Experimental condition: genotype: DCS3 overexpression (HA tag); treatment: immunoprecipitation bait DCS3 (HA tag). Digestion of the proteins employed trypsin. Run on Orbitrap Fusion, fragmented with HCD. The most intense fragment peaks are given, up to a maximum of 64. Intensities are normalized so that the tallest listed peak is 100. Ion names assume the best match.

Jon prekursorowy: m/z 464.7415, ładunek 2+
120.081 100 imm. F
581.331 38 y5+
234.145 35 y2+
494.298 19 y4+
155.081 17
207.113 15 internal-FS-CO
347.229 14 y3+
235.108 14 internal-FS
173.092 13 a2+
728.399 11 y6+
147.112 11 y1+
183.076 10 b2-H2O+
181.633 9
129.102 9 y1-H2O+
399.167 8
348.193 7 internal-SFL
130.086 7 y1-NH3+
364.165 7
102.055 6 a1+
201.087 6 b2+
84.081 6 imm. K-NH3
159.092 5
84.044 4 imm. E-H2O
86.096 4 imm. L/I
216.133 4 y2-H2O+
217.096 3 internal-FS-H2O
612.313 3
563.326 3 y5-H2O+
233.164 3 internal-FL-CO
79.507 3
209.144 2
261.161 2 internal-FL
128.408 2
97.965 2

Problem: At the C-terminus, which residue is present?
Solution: K = lysine.

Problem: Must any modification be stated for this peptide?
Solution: Negative.

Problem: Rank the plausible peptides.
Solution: EAFSFLSK [99%]